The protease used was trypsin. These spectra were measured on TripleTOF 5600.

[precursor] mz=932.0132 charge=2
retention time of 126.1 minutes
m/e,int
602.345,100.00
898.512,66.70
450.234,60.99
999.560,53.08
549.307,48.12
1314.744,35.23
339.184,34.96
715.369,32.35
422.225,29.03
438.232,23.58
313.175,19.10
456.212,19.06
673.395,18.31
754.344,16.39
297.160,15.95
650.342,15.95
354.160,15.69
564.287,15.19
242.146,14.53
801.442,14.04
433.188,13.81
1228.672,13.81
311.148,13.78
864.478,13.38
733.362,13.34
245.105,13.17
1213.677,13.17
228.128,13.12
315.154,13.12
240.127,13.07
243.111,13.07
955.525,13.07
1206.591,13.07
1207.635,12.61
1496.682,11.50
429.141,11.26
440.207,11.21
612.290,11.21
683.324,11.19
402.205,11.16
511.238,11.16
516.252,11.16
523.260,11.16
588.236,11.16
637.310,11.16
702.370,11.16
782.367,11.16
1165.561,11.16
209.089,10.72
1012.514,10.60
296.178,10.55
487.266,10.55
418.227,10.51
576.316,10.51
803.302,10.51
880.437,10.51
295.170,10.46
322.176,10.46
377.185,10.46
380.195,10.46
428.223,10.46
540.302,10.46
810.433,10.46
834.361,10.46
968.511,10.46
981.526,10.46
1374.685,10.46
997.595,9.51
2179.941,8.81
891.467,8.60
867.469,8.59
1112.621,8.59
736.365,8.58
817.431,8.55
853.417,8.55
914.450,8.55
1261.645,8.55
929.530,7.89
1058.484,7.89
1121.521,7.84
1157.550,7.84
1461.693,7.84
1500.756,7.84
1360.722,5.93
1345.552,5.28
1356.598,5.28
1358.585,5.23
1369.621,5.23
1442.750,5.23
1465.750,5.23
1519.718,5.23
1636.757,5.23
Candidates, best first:
1. [Gln->pyro-Glu]-QPIQVTTITPGAAPGTTVK - 0.99
Modified residues: cyclisation to pyroglutamate on the N-terminus; Theoretical neutral mass: 1862.0149 Da; Mass error: -1.7 ppm; Backbone bonds with an ion: 11 of 18; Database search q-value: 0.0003; Observed mass: 1862.012 Da
Fragment assignments: 602.345 (y6) | 673.395 (y7) | 801.442 (y9) | 898.512 (y10) | 999.560 (y11) | 1112.621 (y12) | 1213.677 (y13) | 1314.744 (y14) | 209.089 (b2) | 322.176 (b3) | 450.234 (b4) | 549.307 (b5) | 650.342 (b6) | 864.478 (b8) | 981.526 (y11-H2O)